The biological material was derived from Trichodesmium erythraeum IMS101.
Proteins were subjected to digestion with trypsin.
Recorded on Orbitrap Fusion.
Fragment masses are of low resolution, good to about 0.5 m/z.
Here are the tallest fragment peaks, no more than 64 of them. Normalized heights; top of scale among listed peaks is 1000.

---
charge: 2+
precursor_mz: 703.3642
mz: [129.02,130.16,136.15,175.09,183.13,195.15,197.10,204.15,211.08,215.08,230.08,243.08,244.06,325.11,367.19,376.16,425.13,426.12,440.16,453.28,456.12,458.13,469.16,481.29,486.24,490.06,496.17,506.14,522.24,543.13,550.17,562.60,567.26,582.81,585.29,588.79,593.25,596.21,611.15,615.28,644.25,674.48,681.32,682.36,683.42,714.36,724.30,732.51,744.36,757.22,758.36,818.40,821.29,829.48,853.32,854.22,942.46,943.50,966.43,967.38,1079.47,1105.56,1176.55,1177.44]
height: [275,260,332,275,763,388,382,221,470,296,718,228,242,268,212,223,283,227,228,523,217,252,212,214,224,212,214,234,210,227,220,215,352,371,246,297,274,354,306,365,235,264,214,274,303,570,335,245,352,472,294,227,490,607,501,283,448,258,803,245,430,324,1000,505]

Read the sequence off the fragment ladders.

The 2+ precursor at m/z 703.3642 corresponds to a neutral mass of 1404.714 Da.

y series from the C-terminal end, starting value H2O + H+ (19.018):
y2 204.15: +185.13 = a gap that may be A + N, or G + K/Q (this step gives no order)
y3 367.19: +163.04 = Y
y4 496.17: +128.98 = E
y5 611.15: +114.98 = D
y6 724.30: +113.15 = L/I
y7 853.32: +129.02 = E
y8 966.43: +113.11 = L/I
y9 1079.47: +113.04 = L/I
y10 1176.55: +97.08 = P
Gap from the last y ion to MH+: 229.17 = a gap that may be D + N, or K/Q + T (this step gives no order)

Here is the b series, read from the N-terminus and starting from a proton (1.007):
b2 230.08: +229.07 = a gap that may be D + N, or K/Q + T (this step gives no order)
b4 440.16: +210.08 = a gap that may be L/I + P (this step gives no order)
b6 682.36: +242.20 = a gap that may be E + L/I, or K/Q + N (this step gives no order)

Putting the steps together: [gap 229.07]PLLELDEY[gap 185.13]. This is not a full sequence. I and L are not distinguished.

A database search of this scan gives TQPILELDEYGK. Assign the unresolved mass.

TQ weighs 229.106, for the gap of 229.07.
GK weighs 185.116, for the gap of 185.13.
Total: 1404.714 Da calculated, 1404.714 Da from the precursor.

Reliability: 99%
Annotation:
1176.55,y10
966.43,y8
230.08,b2
1177.44,y10 iso1
853.32,y7
1079.47,y9
724.30,y6
136.15,Y immonium
611.15,y5
588.79,y10 2+
854.22,y7 iso1
129.02,y1-H2O
682.36,b6
593.25,y5-H2O
967.38,y8 iso1
440.16,b4
204.15,y2
496.17,y4
367.19,y3